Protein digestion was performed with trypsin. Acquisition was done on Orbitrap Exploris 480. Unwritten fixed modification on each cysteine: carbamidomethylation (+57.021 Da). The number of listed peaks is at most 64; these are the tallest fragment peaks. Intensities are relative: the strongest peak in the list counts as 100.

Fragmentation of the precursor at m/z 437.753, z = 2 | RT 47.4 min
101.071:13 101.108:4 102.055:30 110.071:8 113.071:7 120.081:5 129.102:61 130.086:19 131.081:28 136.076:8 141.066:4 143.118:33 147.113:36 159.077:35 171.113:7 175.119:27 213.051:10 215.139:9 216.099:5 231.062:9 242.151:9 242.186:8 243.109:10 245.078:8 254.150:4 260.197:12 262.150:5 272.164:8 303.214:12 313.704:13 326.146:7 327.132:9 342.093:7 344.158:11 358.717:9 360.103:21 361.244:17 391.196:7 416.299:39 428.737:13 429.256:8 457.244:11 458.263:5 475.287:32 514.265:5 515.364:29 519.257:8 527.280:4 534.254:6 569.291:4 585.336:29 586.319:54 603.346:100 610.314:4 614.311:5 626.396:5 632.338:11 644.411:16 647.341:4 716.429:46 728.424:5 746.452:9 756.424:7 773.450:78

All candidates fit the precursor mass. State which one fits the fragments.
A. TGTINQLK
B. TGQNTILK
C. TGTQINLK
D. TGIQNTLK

D fits best.

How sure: 99%
Peak labels: immonium Q (101.07), immonium K (101.11), y1-H2O (129.10), y1-NH3 (130.09), a2 (131.08), b2-H2O (141.07), GI-CO internal (143.12), y1 (147.11), b2 (159.08), GI internal (171.11), TL internal (215.14), NT internal (216.10), IQ internal (242.15), y2-H2O (242.19), QN internal (243.11), b3-H2O (254.15), y2 (260.20), b3 (272.16), QNT-H2O internal (326.15), QNT internal (344.16), y6++ (358.72), y3 (361.24), IQNT internal (457.24), y4-NH3 (458.26), y4 (475.29), b5 (514.27), y5-H2O (585.34), y5-NH3 (586.32), y5 (603.35), y6 (716.43), y7-NH3 (756.42), y7 (773.45)